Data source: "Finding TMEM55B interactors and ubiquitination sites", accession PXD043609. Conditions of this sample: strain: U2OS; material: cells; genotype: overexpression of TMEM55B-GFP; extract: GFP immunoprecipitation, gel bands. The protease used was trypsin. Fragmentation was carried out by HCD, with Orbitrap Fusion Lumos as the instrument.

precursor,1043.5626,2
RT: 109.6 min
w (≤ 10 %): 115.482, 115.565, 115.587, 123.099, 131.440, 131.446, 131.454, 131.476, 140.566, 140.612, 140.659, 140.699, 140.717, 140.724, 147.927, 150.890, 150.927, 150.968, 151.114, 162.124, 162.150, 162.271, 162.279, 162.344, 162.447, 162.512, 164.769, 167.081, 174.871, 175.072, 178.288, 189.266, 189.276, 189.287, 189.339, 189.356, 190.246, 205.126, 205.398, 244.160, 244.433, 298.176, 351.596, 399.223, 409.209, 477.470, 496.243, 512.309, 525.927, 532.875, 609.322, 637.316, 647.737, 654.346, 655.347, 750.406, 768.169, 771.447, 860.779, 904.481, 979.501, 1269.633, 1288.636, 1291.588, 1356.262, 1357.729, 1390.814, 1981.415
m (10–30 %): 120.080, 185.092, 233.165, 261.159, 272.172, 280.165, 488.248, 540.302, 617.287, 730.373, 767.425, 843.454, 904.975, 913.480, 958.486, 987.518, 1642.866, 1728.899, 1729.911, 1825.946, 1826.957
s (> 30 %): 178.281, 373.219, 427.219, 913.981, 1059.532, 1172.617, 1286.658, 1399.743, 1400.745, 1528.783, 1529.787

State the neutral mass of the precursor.
2085.111 Da, found by subtracting 1.00728 from the m/z and multiplying the difference by 2.

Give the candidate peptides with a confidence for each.
- IFPSLELNITDLLEDTPR	high, 90%

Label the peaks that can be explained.
272.172 y2
373.219 y3
488.248 y4
617.287 y5
730.373 y6
843.454 y7
958.486 y8
1059.532 y9
1172.617 y10
1286.658 y11
1399.743 y12
1528.783 y13
1728.899 y15
1825.946 y16
913.480 y16++
261.159 b2
1269.633 y11-NH3
904.481 y16-H2O++
904.975 y16-NH3++
233.165 a2
280.165 internal PSL-H2O
298.176 internal PSL
427.219 internal PSLE
540.302 internal PSLEL
654.346 internal PSLELN
120.080 imm F
1400.745 y12 isotope
1529.787 y13 isotope
1729.911 y15 isotope
1826.957 y16 isotope

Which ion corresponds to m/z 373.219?
Assignment for m/z 373.219: y3, i.e. the last 3 residues (TPR), charge 1+.